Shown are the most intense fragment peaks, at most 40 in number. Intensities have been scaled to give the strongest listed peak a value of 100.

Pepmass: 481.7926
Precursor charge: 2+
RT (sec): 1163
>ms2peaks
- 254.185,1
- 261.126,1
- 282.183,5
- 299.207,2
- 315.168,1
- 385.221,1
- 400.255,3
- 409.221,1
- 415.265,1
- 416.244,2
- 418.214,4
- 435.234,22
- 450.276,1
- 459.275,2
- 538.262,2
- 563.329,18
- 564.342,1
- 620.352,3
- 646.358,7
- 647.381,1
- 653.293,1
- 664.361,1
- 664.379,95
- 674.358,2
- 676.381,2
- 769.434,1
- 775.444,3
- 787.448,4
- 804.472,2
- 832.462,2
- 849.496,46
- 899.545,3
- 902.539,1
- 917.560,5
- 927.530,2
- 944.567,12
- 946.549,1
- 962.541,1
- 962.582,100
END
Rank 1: LK[+57.0215]TKPYR
Estimated probability: 90%
Other possibilities: -
Modifications: carbamidomethylation on K2
Formula: C44H75N13O11
Calculated mass: 961.5709 Da
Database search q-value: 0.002
Order taken from the database: P5-R7
Peak labels: 435.23 (y_3); 563.33 (y_4); 664.38 (y_5); 849.50 (y_6); 299.21 (b_2); 400.26 (b_3); 832.46 (y_6-NH3); 416.24 (y_6-H2O 2+); 282.18 (b_2-NH3); 962.58 (prec); 415.27 (int. K[+57.0215]TK)

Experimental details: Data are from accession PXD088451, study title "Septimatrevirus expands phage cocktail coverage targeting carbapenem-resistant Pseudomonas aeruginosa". The peptides come from proteins digested with trypsin. Spectra were acquired on timsTOF HT.